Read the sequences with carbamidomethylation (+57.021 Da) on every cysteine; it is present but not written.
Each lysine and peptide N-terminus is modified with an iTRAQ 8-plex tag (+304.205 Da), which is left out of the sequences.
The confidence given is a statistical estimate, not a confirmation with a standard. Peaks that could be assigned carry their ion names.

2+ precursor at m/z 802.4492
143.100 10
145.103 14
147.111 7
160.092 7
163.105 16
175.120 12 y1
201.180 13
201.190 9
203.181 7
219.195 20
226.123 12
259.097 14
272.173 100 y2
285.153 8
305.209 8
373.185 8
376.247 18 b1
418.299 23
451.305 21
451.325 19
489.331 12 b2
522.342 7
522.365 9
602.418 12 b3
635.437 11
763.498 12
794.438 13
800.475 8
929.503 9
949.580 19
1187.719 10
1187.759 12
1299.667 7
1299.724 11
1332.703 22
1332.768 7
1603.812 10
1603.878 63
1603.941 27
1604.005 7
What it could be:
#1 ALLADLTTNDPR | 90%
Molecular formula: C62[13C]7H118N19[15N]O23 | Explained intensity: 24% | Cleavages seen: 5 of 11 | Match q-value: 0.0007 | Organism: Arachis hypogaea | Observed mass: 1602.884 Da | Order taken from the database: A4-D10

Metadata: The origin of the sample is Arachis hypogaea. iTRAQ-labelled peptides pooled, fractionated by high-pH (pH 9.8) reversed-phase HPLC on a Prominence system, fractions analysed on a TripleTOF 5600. Sample conditions: run type: fraction series; material: shell; extract: high-pH reversed-phase peptide fraction; itraq channels: mixed treatment conditions. The proteins underwent trypsin digestion. Measured on TripleTOF 5600.